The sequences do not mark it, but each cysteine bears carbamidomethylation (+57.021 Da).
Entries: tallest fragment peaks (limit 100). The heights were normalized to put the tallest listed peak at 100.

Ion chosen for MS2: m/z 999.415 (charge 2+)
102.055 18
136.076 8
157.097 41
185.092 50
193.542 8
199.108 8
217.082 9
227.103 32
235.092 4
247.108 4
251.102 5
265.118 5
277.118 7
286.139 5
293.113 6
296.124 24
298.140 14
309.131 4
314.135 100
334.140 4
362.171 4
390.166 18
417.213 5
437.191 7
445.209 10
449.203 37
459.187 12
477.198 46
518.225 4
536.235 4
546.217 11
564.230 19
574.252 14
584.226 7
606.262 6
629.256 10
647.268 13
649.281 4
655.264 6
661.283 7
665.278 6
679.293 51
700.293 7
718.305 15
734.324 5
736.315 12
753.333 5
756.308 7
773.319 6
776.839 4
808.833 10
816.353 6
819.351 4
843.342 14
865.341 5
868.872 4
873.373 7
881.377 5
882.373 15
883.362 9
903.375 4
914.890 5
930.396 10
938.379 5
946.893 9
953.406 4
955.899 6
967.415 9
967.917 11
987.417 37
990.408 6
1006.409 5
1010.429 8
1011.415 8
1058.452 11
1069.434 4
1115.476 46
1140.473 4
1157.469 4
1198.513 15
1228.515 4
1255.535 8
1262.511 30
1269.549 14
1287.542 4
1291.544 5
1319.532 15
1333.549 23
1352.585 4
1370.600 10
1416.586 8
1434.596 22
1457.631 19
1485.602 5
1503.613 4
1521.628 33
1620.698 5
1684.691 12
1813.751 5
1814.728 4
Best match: SPEYSTAM(+15.99)GAGGGHPEAFES
Chance of being right: 0.99
Mods: oxidation on M8
Monoisotopic mass: 1996.8109 Da
Species: Homo sapiens
Order not fixed by the main ion series: none
Annotated peaks:
mz,ion
235.092,y2
679.293,y6
816.353,y7
873.373,y8
930.396,y9
987.417,y10
1058.452,y11
1115.476,y12
1262.511,y13
1333.549,y14
1434.596,y15
1521.628,y16
1684.691,y17
955.899,y19(2+)
185.092,b2
314.135,b3
477.198,b4
564.230,b5
665.278,b6
736.315,b7
1011.415,b10
1319.532,b14
1416.586,b15
773.319,b16(2+)
808.833,b17(2+)
882.373,b18(2+)
946.893,b19(2+)
217.082,y2-18
661.283,y6-18
1198.513,y13-64
1269.549,y14-64
1370.600,y15-64
1457.631,y16-64
1503.613,y16-18
1620.698,y17-64
296.124,b3-18
459.187,b4-18
546.217,b5-18
647.268,b6-18
718.305,b7-18
819.351,b8-64
865.341,b8-18
1255.535,b14-64
1352.585,b15-64
157.097,a2
286.139,a3
449.203,a4
536.235,a5
1291.544,a14
967.415,precursor-64(2+)
990.408,precursor-18(2+)
199.108,int PE-28
227.103,int PE
251.102,int YS
265.118,int EY-28
277.118,int FE
293.113,int EY
298.140,int PEA
309.131,int GGGH
390.166,int PEY
445.209,int PEAF
574.252,int PEAFE
649.281,int PEYSTA
102.055,imm. E
136.076,imm. Y
967.917,precursor-64(2+) iso1

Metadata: Sampled organism(s): Homo sapiens. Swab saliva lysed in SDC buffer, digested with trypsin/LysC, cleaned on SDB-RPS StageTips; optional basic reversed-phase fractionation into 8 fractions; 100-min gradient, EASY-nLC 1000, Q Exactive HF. Recorded for this sample: material: saliva; clinical group: healthy; fraction: 6. For these spectra the fragmentation method was HCD.